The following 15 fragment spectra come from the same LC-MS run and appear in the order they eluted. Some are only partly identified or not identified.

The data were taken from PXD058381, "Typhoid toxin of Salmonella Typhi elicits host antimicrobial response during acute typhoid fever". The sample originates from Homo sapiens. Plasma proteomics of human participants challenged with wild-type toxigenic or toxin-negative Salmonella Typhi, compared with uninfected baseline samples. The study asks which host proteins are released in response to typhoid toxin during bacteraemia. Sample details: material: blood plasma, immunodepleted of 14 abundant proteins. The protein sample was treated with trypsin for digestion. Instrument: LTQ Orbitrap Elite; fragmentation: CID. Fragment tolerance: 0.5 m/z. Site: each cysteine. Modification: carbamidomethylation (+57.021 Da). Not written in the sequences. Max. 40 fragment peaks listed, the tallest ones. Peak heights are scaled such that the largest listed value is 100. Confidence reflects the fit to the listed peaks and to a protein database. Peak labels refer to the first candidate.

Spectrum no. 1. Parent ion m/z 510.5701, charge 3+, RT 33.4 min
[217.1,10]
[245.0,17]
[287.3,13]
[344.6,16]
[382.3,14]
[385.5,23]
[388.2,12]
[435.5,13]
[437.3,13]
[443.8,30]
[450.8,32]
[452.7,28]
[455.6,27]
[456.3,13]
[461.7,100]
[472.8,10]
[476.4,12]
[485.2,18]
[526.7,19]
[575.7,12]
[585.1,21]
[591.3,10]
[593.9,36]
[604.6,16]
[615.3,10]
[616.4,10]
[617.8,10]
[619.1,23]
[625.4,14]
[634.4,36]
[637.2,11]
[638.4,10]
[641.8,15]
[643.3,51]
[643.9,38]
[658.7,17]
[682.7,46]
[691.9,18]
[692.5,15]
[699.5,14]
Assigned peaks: y3 437.3, y9^2+ 593.9, y10^2+ 643.3, b5 604.6, b3 or b6-H2O^2+ 344.6
Suggested sequence: FPVEMTHNHN[Deamidated]FR, probability 60% / FPVEMTHN[Deamidated]HNFR, probability 30%
These differ only in where the modification sits.

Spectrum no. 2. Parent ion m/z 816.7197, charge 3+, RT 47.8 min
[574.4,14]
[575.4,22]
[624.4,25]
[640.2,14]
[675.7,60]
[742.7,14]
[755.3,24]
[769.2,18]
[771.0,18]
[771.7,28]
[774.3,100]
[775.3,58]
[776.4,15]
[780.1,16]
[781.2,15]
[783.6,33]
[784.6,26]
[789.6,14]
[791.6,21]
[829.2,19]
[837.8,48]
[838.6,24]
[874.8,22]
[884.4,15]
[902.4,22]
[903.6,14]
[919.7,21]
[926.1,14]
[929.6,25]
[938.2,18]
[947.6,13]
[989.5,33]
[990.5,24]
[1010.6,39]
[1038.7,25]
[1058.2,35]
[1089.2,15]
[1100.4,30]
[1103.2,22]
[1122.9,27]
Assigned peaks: no assignments
Suggested sequence: not identified

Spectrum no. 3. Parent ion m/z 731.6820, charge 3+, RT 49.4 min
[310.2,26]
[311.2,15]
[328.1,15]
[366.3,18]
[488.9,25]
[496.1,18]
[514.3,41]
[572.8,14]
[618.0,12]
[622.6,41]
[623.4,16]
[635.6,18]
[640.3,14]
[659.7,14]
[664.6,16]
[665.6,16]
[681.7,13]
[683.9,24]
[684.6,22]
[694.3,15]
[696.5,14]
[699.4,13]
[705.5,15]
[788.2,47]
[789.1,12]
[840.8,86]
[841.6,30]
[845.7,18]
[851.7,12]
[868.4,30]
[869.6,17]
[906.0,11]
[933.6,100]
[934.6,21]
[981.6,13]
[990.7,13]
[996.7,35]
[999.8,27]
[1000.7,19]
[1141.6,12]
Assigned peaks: y7 868.4, y8 981.6, y9 1141.6, y10^2+ 635.6, y11^2+ 683.9, y14^2+ 840.8, y15^2+ 933.6, y15^3+ 622.6, b3 328.1, b4 514.3, b3-H2O 310.2, b4-H2O 496.1, y7 isotope 869.6
Suggested sequence: [Formyl]-NGQWSEPPKCLHPCVISR, probability 40%

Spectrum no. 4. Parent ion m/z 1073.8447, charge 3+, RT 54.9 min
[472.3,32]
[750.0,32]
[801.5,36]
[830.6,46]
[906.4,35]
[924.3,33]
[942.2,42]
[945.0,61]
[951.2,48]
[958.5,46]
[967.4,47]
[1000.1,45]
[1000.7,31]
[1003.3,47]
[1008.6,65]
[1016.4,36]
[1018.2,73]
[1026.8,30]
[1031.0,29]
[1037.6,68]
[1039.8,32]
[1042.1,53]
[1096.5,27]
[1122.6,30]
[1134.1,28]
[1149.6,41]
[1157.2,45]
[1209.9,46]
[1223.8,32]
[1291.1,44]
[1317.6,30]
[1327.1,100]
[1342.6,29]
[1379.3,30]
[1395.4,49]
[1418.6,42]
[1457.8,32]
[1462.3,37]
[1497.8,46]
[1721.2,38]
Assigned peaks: y14 1497.8, y23^2+ 1209.9, y24^2+ 1291.1, y25^2+ 1327.1, y26^2+ 1395.4, b7 801.5, b12 1317.6
Suggested sequence: MGIQHAYSENADFSGLTEDNGLKLSNAAHK isolated at M+1, probability 60%

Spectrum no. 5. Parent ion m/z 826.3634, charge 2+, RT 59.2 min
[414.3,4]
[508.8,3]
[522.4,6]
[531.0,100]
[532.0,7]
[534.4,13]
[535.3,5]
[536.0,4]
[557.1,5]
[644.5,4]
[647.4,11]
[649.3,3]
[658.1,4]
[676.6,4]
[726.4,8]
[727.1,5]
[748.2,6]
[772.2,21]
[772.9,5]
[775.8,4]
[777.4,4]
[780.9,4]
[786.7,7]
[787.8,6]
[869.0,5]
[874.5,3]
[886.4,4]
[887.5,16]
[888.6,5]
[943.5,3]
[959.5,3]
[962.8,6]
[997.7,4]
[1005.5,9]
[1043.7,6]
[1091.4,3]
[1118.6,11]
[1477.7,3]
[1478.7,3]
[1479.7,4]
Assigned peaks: y4 534.4, y5 647.4, y9^2+ 531.0, b5 649.3, b6 748.2, b8 1005.5, b9 1118.6, b12 1477.7, y7-NH3 887.5, y9-NH3 1043.7, y4 isotope 535.3, y7-NH3 isotope 888.6, b12 isotope 1478.7
Suggested sequence: [Formyl]-CCQDGVTRLPMMR, probability 85%
Modified residues: formylation on the N-terminus; Molecular formula: C64H110N22O21S4; Precursor error: +1.4 ppm; Backbone bonds with an ion: 6 of 12

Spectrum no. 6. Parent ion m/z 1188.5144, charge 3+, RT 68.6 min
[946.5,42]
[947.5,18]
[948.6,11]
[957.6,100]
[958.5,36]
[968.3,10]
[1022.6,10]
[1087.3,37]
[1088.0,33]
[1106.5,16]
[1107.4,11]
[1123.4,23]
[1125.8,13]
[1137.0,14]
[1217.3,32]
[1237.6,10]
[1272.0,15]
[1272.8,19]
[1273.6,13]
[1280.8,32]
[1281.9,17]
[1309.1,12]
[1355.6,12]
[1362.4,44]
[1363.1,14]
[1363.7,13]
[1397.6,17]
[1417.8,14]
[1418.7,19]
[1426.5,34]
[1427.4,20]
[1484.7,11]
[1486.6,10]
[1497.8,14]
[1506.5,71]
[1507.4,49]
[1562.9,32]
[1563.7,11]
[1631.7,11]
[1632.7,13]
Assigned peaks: y8 946.5, y9 1106.5, y10 1237.6, y11 1397.6, y12 1484.7, y13 1631.7, y18^2+ 1087.3, y19^2+ 1137.0, y20^2+ 1217.3, y21^2+ 1280.8, y22^2+ 1362.4, y23^2+ 1426.5, y24^2+ 1506.5, y25^2+ 1562.9, y23-H2O^2+ 1417.8, y24-H2O^2+ 1497.8, y8 isotope 947.5, y9 isotope 1107.4, y13 isotope 1632.7
Suggested sequence: TSSYLCQYQCVN[Deamidated]EP[Oxidation]GKFSCMCPQGYQVVR, probability 98%
Modified residues: deamidation on N12 and oxidation on P14; Molecular formula: C150H227N41O50S5; Precursor error: +3.6 ppm; Backbone bonds with an ion: 14 of 28

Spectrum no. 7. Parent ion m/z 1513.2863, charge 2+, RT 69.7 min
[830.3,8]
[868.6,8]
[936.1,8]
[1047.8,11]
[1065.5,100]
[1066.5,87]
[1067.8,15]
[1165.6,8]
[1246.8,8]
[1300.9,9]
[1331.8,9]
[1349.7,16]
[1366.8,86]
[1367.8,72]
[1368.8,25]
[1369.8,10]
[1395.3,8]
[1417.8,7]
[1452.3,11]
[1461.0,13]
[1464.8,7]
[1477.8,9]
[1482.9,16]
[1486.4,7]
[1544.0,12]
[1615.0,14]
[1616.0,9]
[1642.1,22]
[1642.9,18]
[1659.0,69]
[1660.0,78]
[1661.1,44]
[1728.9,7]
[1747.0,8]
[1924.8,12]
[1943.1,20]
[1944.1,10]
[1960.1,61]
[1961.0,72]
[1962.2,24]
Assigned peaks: y10 1065.5, y13 1366.8, b14 1544.0, b15 1659.0, b15^2+ 830.3, b18 1960.1, y13-NH3 1349.7, y14-NH3 1464.8, y20-H2O^2+ 1047.8, b12-NH3 1300.9, b15-NH3 1642.1, b16-NH3 1728.9, b18-NH3 1943.1, y13 isotope 1367.8, b15-NH3 isotope 1642.9, b15 isotope 1660.0, b18-NH3 isotope 1944.1, b18 isotope 1961.0
Suggested sequence: RLEKEVGTPHGIILDSVDAAFICPGSSR isolated at M+1, probability 60%

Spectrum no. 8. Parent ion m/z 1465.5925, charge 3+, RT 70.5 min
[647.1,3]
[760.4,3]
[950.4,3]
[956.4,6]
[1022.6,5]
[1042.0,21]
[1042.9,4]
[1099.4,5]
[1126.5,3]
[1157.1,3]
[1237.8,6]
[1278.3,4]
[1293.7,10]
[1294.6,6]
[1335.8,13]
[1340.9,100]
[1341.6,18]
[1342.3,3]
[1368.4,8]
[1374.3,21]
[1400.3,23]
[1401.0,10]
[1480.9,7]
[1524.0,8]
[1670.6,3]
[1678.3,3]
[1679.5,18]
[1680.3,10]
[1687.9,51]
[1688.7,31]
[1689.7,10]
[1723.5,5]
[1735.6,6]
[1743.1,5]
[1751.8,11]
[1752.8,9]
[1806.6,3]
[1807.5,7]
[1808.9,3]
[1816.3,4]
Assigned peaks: y23^2+ 1400.3, y25^2+ 1524.0, y28^2+ 1687.9, y29^2+ 1723.5, y30^2+ 1751.8, y34^3+ 1340.9, b8 950.4, b16 1808.9, y14-NH3 1735.6, b18^2+ or y17^2+ 1042.0
Suggested sequence: LYVPYEQGAPCASCPDNCDDGLCTN[Deamidated]GCKYEDLYSNCK, probability 70% / LYVPYEQGAPCASCPDNCDDGLCTNGCKYEDLYSN[Deamidated]CK, probability 15%
These differ only in where the modification sits.

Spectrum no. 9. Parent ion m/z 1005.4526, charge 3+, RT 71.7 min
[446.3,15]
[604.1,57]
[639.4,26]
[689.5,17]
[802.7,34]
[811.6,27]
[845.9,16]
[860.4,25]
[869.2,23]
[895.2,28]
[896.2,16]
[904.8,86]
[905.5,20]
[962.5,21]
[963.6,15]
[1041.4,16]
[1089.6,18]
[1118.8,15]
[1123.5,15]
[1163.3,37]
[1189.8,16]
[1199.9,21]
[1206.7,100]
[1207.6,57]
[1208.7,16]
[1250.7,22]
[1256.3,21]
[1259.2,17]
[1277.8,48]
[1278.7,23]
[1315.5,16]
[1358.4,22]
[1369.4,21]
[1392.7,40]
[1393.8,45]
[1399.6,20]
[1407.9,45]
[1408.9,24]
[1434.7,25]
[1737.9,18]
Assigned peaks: y6 689.5, y7 802.7, y8 962.5, y10 1206.7, y11 1277.8, y11^2+ 639.4, y12 1392.7, y19^2+ 1118.8, y21^2+ 1250.7, y22^2+ 1315.5, y23^2+ 1407.9, b8 1041.4, b14 1737.9, b15^2+ 904.8, b21^2+ 1256.3, b24^2+ 1434.7, y10-NH3 1189.8, b15^3+ or y10^2+ 604.1, y8 isotope 963.6, y10 isotope 1207.6, y11 isotope 1278.7
Suggested sequence: AKWETYFDHEN[Deamidated]TVDAPFCLNANENK, probability 75%

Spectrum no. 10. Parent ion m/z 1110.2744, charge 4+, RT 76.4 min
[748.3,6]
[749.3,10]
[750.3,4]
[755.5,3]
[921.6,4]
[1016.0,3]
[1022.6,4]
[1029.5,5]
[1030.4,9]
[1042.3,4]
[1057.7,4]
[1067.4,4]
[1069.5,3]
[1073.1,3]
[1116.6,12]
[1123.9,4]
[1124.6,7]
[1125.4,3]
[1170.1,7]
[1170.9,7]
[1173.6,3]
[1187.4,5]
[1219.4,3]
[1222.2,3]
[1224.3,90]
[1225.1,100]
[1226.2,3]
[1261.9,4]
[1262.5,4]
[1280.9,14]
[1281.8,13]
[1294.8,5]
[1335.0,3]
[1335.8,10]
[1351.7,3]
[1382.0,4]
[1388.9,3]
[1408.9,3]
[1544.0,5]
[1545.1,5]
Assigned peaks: no assignments
Suggested sequence: no confident match

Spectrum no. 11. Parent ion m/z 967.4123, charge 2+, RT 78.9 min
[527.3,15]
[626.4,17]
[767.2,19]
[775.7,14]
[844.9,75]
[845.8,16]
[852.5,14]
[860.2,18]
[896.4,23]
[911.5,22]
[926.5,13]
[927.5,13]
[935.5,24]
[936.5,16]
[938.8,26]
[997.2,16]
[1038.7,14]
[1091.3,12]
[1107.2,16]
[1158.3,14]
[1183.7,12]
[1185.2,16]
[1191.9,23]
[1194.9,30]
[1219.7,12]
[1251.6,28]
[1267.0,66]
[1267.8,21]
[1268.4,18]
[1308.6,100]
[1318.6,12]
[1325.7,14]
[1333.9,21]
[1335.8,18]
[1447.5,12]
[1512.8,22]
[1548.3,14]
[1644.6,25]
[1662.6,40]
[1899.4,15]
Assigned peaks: y7 911.5, y9 1194.9, y10 1251.6, y11 1308.6, y16^2+ 896.4, b5 527.3, b6 626.4, b11 1183.7, b13 1447.5, b15 1662.6, b15-H2O 1644.6, a12 1318.6
Suggested sequence: [Formyl]-NPDGDVGGPWCYTTNPR, probability 90%
Modified residues: formylation on the N-terminus; Molecular formula: C82H116N24O29S; Precursor error: +2.1 ppm; Backbone bonds with an ion: 9 of 16

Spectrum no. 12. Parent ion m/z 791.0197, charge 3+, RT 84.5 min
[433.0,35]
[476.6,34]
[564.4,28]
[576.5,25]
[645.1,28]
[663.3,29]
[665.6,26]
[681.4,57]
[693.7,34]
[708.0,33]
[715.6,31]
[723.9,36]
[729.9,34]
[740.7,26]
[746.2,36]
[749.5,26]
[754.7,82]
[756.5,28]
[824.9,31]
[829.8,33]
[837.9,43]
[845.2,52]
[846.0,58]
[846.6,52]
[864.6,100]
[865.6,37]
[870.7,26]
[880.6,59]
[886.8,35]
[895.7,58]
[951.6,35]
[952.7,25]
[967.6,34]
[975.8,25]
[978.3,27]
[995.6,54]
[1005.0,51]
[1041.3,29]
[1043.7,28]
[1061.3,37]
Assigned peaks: no assignments
Suggested sequence: unknown

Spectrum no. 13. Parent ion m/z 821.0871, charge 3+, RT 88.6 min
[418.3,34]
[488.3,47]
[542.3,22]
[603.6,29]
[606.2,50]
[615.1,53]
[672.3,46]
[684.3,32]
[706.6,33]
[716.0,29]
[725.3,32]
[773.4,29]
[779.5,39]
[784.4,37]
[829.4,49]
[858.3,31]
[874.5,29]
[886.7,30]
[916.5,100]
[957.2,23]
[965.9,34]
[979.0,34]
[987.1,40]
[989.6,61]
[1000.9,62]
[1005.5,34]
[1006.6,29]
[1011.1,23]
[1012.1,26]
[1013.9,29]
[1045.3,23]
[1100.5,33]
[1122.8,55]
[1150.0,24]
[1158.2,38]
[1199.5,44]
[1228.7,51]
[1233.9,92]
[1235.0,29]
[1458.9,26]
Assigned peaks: y3 418.3, y13^2+ 779.5, b18^2+ 965.9, b20^2+ 1100.5, b21^2+ 1158.2, b18-H2O^2+ 957.2, b12^2+ or b17^3+ 606.2, b19-H2O^2+ or b19-NH3^2+ 1013.9
Suggested sequence: [Formyl]-LGPHAGDVEGHLSFLEKDLRDK, probability 35%

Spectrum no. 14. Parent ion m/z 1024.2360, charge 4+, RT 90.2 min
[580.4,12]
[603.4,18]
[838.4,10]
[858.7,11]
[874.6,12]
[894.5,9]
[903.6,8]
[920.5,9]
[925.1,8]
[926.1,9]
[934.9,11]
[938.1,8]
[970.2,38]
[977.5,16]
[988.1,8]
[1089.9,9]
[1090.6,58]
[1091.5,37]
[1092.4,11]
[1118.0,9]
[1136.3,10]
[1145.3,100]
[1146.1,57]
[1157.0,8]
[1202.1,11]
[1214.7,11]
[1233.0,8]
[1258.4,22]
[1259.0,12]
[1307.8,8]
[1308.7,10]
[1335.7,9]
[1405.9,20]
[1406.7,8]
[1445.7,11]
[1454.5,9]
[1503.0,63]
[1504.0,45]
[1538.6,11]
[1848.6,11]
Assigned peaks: y5 580.4, y15^2+ 874.6, y16 1848.6, y16^2+ 925.1, y20^2+ 1145.3, y22^2+ 1258.4, y23^2+ 1307.8, y25^2+ 1405.9, y26^2+ 1454.5, y26^3+ 970.2, y27^2+ 1503.0, y28^2+ 1538.6, b9 920.5, b11 1090.6, b18^2+ 903.6, b11 isotope 1091.5
Suggested sequence: KCSGTEASVVAPPPVVLLPDVETPSEEDCMFGN[Deamidated]GKGYR, probability 40%

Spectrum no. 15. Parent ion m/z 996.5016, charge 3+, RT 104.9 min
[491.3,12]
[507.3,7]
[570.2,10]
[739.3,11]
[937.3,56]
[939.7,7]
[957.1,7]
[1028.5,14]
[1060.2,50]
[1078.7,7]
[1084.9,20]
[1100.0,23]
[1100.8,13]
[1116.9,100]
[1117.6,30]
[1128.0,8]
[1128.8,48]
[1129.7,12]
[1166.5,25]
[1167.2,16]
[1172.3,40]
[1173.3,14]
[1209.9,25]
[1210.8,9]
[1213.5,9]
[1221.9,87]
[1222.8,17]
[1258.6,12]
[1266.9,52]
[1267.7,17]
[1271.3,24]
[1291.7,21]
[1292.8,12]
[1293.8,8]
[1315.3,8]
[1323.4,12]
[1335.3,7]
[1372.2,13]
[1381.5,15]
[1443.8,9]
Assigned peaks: y4 491.3, y11 1291.7, y16^2+ 937.3, y18^2+ 1060.2, y19^2+ 1116.9, y20^2+ 1166.5, y21^2+ 1209.9, y22^2+ 1266.9, y23^2+ 1323.4, b5 570.2, b7-NH3 739.3, y11 isotope 1292.8
Suggested sequence: LNDLNSVLVM[Oxidation]PTFHVPFTDLQVPSCK, probability 40%